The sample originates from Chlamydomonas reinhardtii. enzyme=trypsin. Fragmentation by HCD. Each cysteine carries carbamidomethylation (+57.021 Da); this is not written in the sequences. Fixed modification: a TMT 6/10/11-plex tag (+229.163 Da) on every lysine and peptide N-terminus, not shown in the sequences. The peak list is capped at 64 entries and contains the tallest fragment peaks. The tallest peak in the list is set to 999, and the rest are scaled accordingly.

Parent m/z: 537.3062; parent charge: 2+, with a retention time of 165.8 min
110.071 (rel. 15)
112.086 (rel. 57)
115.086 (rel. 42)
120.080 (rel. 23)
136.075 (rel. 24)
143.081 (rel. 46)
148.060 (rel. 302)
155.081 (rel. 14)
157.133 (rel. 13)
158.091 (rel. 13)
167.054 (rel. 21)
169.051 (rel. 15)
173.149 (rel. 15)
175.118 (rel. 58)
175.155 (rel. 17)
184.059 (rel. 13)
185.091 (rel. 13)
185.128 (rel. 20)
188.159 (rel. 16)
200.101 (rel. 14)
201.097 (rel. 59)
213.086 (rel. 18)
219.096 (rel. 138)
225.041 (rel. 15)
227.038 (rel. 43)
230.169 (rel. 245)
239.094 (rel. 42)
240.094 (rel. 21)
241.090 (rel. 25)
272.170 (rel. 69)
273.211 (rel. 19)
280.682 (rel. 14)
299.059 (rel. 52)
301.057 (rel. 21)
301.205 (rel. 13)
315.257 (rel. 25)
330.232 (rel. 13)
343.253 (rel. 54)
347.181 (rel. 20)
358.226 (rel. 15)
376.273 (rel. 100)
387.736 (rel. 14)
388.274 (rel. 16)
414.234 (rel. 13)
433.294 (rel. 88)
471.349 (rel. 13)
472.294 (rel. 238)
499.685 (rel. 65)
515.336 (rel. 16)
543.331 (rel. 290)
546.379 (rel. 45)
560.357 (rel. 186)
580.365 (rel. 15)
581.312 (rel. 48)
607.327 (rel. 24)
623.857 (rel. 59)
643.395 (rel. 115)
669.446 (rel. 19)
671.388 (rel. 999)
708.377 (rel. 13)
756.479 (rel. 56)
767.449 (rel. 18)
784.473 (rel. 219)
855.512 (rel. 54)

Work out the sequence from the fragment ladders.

The precursor appears at m/z 537.3062 with charge 2+; its neutral mass is 1072.598 Da.

b fragments, read from the N-terminus, starting with one proton (1.007):
b1 343.253: +342.246 = L/I with the terminal +229.16
b2 472.294: +129.041 = E
b3 543.331: +71.037 = A
b4 671.388: +128.057 = Q
b5 784.473: +113.085 = L/I
b6 855.512: +71.039 = A
Gap between the last b ion and the whole peptide (MH+, less water): 200.08 = maybe A + E; order not shown

These steps get as far as LEAQLA[200.08], leaving the gaps open. I and L are not distinguished.

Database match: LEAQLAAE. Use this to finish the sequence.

AE weighs 200.080, for the gap of 200.08.
Peptide mass: 1072.597 Da (calculated).

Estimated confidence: 0.99
Peak annotations:
* 148.060 = y1
* 219.096 = y2
* 343.253 = b1
* 472.294 = b2
* 543.331 = b3
* 671.388 = b4
* 784.473 = b5
* 855.512 = b6
* 767.449 = b5-NH3
* 315.257 = a1
* 515.336 = a3
* 643.395 = a4
* 756.479 = a5
* 115.086 = internal AA-CO
* 143.081 = internal AA
* 157.133 = internal LA-CO
* 185.128 = internal LA
* 200.101 = internal AQ
* 230.169 = tag ion